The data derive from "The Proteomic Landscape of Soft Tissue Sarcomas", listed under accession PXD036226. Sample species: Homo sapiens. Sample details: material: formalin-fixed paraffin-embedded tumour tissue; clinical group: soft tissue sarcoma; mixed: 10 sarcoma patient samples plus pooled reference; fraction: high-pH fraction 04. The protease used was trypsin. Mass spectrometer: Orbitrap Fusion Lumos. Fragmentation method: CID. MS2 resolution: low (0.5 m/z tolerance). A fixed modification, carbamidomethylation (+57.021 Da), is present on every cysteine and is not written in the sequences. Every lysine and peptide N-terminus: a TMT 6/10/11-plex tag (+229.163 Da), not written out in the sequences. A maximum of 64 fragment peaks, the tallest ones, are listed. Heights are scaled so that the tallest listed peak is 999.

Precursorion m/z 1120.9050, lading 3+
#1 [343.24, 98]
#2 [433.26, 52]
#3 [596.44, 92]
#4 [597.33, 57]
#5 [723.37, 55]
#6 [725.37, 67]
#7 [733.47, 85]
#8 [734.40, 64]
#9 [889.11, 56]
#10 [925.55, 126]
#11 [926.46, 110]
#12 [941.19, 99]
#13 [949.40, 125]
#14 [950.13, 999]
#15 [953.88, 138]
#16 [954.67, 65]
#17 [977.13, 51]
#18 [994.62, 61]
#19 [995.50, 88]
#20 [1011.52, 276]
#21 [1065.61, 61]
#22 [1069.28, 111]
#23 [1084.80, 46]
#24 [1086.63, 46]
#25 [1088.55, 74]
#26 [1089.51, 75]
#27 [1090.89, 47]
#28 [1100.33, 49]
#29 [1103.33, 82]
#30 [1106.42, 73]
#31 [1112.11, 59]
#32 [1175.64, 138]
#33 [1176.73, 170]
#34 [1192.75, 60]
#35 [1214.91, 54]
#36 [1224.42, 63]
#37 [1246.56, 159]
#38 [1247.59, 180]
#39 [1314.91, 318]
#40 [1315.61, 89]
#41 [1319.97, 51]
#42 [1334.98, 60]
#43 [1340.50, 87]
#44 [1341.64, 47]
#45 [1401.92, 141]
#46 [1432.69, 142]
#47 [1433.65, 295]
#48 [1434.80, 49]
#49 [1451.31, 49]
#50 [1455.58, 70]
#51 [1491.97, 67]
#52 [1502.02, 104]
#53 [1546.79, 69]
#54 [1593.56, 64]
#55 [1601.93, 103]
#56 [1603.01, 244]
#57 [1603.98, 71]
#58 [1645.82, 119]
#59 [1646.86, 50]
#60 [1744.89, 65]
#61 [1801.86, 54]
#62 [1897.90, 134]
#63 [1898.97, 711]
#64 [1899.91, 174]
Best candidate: ETVYCLN(+0.98)DDDETEVLKEDIIQGFR (confidence 45%)
Fragment annotation: 1314.91 is b18^2; 1011.52 is y15^2; 1401.92 is y21^2; 953.88 is y14^2; 1502.02 is y23^2; 995.50 is b6; 1340.50 is b9; 733.47 is y6; 1455.58 is b10; 1546.79 is y11; 1491.97 is b21^2; 1192.75 is b16^2; 1334.98 is y9; 889.11 is y13^2; 1451.31 is y22^2; 1341.64 is b9 isotope